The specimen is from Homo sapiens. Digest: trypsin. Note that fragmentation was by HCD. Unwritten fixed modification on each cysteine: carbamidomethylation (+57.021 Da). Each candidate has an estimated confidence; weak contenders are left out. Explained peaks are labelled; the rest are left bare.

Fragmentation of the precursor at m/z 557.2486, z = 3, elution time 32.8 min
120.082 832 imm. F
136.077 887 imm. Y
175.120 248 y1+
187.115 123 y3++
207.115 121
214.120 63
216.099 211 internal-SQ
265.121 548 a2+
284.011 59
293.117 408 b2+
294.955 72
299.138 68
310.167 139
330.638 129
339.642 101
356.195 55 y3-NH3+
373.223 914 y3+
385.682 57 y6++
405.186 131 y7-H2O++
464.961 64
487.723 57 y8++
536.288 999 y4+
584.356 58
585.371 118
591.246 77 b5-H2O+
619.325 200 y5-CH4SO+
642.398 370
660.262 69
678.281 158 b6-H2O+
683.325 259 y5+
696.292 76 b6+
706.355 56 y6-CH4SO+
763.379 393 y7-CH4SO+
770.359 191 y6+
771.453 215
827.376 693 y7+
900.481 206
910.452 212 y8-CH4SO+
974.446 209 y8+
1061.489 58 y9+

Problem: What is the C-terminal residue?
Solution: Arginine, written R.

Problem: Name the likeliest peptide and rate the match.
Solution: YESQTSFGSM[Oxidation]YPTR [0.99]